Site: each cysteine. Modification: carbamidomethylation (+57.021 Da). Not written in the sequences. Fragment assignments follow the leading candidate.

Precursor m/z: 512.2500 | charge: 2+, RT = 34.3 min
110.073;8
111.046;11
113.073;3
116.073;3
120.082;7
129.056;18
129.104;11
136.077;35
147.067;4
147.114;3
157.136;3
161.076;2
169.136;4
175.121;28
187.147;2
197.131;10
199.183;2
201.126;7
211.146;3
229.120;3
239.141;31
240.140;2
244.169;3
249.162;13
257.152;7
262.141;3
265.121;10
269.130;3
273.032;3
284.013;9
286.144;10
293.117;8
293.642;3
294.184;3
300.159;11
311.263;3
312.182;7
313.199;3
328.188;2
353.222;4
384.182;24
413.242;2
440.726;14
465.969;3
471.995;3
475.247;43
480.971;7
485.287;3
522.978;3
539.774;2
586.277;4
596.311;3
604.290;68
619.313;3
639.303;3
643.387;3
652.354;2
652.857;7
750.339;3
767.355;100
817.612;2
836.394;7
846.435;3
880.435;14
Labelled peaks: 110.073: immonium H; 116.073: a_1; 136.077: immonium Y; 175.121: y_1; 239.141: b_2-H2O; 257.152: b_2; 265.121: int(YE-CO); 293.117: int(YE); 293.642: y_4-H2O++; 312.182: y_2; 384.182: y_5++; 440.726: y_6++; 475.247: y_3; 586.277: y_4-H2O; 604.290: y_4; 767.355: y_5; 880.435: y_6
Best candidate: [Acetyl]-TIYEYHR
How sure: 0.99
Molecular formula: C47H66N12O14
Protein match: Plexin domain-containing protein 2 (PLXDC2, Q6UX71)
Position in protein: 300-306
Precursor neutral mass: 1022.485 Da
Order taken from the database: none

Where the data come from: The sample was obtained from Homo sapiens. The peptides result from digestion with trypsin. Which fragmentation method? HCD.